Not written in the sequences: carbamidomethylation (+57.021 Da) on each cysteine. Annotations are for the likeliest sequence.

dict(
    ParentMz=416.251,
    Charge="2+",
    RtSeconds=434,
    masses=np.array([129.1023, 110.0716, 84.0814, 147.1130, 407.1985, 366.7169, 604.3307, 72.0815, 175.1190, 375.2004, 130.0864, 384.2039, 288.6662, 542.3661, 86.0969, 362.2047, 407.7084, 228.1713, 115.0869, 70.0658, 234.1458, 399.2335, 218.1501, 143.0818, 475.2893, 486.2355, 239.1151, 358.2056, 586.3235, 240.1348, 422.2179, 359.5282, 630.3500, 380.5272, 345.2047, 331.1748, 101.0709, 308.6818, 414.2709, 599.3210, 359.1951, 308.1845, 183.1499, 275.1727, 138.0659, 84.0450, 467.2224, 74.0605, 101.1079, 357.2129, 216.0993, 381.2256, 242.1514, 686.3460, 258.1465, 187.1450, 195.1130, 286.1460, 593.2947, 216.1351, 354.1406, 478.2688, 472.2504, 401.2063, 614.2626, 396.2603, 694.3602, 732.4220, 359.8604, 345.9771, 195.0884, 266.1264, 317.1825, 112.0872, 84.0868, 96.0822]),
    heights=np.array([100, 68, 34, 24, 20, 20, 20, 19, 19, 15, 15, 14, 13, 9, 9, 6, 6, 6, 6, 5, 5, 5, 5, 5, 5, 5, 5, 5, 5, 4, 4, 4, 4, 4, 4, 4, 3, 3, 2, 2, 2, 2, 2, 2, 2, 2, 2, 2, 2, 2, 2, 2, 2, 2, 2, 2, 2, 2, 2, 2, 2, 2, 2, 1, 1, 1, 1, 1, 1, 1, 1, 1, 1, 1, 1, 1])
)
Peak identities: 147.1130 = y1+ | 275.1727 = y2+ | 362.2047 = y3+ | 475.2893 = y4+ | 604.3307 = y5+ | 732.4220 = y6+ | 366.7169 = y6++ | 228.1713 = b2+ | 357.2129 = b3+ | 129.1023 = y1-H2O+ | 130.0864 = y1-NH3+ | 258.1465 = y2-NH3+ | 586.3235 = y5-H2O+ | 358.2056 = y6-NH3++ | 72.0815 = imm V | 84.0450 = imm E-H2O | 84.0814 = imm K-NH3 | 86.0969 = imm L/I | 101.0709 = imm Q | 101.1079 = imm K
Proposed peptide: VKELSQK
Estimated probability: 99%
Modifications: none
Formula: C36H66N10O12
Calculated monoisotopic mass: 830.4862 Da
Share of listed intensity explained: 49%
Backbone bonds with an ion: 6 of 6
Measured neutral mass: 830.487 Da
Order taken from the database: none
Likely co-fragmented peptide: HTDLM[+15.9949]AK/2 at m/z 416.20, with 218.1501 = y2+ | 239.1151 = b2+ | 354.1406 = b3+ | 467.2224 = b4+ | 478.2688 = y4+ | 593.2947 = y5+ | 614.2626 = b5+

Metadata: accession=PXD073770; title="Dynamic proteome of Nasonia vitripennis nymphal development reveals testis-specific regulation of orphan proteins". This sample is of Nasonia vitripennis origin. Enzyme: trypsin. Analysis was carried out on Q Exactive HF.